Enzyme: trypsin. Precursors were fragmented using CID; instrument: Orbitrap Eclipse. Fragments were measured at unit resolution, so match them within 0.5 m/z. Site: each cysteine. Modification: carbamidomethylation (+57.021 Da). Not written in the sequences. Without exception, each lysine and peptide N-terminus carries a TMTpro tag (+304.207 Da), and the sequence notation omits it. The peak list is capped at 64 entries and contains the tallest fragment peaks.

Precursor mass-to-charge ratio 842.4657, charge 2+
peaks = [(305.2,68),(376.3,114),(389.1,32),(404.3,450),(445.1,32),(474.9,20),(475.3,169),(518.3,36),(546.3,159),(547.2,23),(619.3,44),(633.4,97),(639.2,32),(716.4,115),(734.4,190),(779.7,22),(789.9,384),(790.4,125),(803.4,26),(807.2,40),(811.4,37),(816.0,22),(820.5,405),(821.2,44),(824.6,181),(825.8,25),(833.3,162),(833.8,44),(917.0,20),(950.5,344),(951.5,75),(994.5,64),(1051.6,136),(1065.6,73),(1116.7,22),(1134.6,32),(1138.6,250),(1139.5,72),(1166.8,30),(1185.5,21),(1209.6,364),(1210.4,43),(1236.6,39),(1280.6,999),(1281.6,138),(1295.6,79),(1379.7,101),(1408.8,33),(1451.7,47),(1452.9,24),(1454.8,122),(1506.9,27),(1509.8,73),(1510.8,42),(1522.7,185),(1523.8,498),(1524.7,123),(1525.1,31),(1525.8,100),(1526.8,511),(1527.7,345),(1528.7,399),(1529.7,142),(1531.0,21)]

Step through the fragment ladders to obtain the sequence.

Since the precursor at m/z 842.4657 has charge 2+, its neutral mass is 1682.917 Da.

y ions: C-terminus first, starting mass water plus a proton (19.018):
y ion 389.1: +370.1 = an unresolved gap
y ion 619.3: +230.2 = a gap that fits D + D, or E + T, or M + V (order open)
y ion 950.5: +331.2 = an unresolved gap
y ion 1051.6: +101.1 = T
y ion 1138.6: +87.0 = S
y ion 1209.6: +71.0 = A
y ion 1280.6: +71.0 = A
Final y -> MH+: 403.3 = V with the terminal +304.21

The b series is read from the N-terminus and starts from a proton (1.007):
b1 404.3: +403.3 = V with the terminal +304.21
b2 475.3: +71.0 = A
b3 546.3: +71.0 = A
b4 633.4: +87.1 = S
b5 734.4: +101.0 = T
b7 994.5: +260.1 = a gap that fits E + M, or F + L/I, or L/I + M(+15.99), or P + Y (order open)
b8 1065.6: +71.1 = A
b10 1295.6: +230.0 = a gap that fits D + D, or E + T, or M + V (order open)
b11 1408.8: +113.2 = L/I
b12 1509.8: +101.0 = T
MH+ - H2O - last b ion: 156.1 = R

Putting the steps together: VAAST(260.1 Da)A(230.0 Da)LTR. This is not a full sequence. L is written for L/I.

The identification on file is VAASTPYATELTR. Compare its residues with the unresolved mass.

260.1 Da is PY, whose residues add up to 260.116.
230.0 Da is TE, whose residues add up to 230.090.
Peptide mass: 1682.916 Da (calculated).

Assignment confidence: almost certain
Peak annotations: 389.1 y3 +LTR | 619.3 y5 +TE | 950.5 y8 +PYA | 1051.6 y9 +T | 1138.6 y10 +S | 1209.6 y11 +A | 1280.6 y12 +A | 404.3 b1 +V | 475.3 b2 +A | 546.3 b3 +A | 633.4 b4 +S | 734.4 b5 +T | 994.5 b7 +PY | 1065.6 b8 +A | 1295.6 b10 +TE | 1408.8 b11 +L | 1509.8 b12 +T | 716.4 b5-H2O | 376.3 a1 | 833.3 p-H2O++ | 547.2 b3 M+1 | 951.5 y8 M+1 | 1139.5 y10 M+1 | 1210.4 y11 M+1 | 1281.6 y12 M+1 | 1510.8 b12 M+1